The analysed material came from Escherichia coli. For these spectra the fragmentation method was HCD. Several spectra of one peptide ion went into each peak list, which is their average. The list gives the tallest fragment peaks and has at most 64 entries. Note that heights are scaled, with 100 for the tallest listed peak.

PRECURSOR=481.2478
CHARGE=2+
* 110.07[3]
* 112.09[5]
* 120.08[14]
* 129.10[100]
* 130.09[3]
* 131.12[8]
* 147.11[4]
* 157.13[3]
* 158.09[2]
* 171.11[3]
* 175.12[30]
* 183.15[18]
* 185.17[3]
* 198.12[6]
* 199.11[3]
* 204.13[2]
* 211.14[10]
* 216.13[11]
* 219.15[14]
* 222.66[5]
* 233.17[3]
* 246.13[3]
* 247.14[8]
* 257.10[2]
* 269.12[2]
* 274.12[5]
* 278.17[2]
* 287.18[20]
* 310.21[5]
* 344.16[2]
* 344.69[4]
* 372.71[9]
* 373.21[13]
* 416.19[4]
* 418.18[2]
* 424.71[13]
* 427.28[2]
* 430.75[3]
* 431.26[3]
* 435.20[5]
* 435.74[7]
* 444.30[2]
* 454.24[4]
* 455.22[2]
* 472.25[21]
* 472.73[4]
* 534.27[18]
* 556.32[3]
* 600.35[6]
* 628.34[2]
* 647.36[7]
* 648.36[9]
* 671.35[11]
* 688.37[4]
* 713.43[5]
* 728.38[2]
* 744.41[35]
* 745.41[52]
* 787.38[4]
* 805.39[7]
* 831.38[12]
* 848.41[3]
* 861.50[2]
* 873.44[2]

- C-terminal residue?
  That is arginine (R).

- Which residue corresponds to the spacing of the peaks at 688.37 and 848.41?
  Subtraction gives 160.04, which matches the residue mass of cysteine (C) with carbamidomethylation (160.03).

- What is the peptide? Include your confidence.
  LC[+57.0215]DELRR - 0.99

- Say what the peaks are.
  175.12 -> y1, 287.18 -> y4^2, 424.71 -> y6^2, 831.38 -> y6-17, 671.35 -> y5-17, 112.09 -> imm R-17, 274.12 -> b2, 344.69 -> y5^2, 787.38 -> b6, 472.73 -> prec-17^2, 688.37 -> y5, 416.19 -> y6-17^2, 556.32 -> y4-17, 848.41 -> y6, 246.13 -> a2, 158.09 -> y1-17, 278.17 -> y4-18^2, 444.30 -> y3, 427.28 -> y3-17

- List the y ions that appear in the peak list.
  y1, y3, y4, y5 and y6.

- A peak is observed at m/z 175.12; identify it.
  m/z 175.12 = y1; the last residue (R), charge 1+.